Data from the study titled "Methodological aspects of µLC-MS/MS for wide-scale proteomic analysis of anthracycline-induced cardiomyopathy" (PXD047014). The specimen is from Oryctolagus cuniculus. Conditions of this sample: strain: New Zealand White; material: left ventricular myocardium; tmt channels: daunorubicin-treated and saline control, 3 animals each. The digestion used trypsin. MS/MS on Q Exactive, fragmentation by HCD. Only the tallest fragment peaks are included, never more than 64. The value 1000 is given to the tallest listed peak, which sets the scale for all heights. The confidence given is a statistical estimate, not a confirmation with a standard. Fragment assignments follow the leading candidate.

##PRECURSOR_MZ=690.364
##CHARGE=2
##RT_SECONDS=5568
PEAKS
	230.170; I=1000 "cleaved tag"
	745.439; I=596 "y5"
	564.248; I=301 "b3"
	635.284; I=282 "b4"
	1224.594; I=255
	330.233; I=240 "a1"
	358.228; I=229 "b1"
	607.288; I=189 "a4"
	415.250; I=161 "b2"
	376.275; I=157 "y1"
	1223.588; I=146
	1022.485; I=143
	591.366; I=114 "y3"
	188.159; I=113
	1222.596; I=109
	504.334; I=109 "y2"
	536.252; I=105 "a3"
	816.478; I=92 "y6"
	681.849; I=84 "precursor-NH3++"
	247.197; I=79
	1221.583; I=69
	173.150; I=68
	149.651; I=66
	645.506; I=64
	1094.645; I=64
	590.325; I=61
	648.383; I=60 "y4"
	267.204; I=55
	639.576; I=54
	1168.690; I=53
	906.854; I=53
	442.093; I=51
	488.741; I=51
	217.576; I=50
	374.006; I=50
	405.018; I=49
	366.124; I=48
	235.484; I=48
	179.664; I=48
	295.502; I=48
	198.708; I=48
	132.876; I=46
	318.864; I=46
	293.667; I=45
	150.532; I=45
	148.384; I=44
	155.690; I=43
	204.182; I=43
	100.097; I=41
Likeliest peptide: [TMT6plex]-QGC[Methylthio]APGSQK[TMT6plex]
Confidence: 99%
Modified residues: a TMT 6/10/11-plex tag on the N-terminus, methylthio (MMTS) blocking on C3 and a TMT 6/10/11-plex tag on K9
Formula: C51[13C]8H100N14[15N]2O17S2
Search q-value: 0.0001
Measured neutral mass: 1378.713 Da
Order not fixed by the main ion series: none